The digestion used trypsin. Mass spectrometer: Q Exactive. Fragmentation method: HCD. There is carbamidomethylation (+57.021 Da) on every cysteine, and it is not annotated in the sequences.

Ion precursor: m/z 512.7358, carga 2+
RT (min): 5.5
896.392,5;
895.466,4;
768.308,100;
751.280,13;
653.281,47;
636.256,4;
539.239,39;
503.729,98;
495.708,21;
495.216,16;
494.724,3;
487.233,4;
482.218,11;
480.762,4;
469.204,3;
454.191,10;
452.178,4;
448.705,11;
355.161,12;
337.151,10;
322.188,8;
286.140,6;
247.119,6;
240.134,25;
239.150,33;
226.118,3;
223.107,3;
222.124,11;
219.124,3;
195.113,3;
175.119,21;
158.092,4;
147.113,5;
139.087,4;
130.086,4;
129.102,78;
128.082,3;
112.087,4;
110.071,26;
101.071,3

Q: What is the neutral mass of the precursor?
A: 1023.457 Da, which is the difference m/z − 1.00728 multiplied by 2.

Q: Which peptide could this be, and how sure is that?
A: QKDNGCFR (99%)

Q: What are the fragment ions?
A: 101.071 is a1, 112.087 is imm. R-NH3, 158.092 is y1-NH3, 175.119 is y1, 239.150 is b2-H2O, 240.134 is b2-NH3, 322.188 is y2, 355.161 is b3-NH3, 448.705 is y7++, 469.204 is b4-NH3, 482.218 is y3, 503.729 is precursor-H2O++, 539.239 is y4, 636.256 is y5-NH3, 653.281 is y5, 751.280 is y6-NH3, 768.308 is y6

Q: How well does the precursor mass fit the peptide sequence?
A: Compared with the calculated m/z (512.7351), the error amounts to +1.4 ppm.

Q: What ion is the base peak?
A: m/z 768.308 represents y6, namely the last 6 residues (DNGCFR), charge 1+.

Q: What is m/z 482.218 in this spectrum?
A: The peak at m/z 482.218 is the ion y3, which here means the last 3 residues (CFR), charge 1+.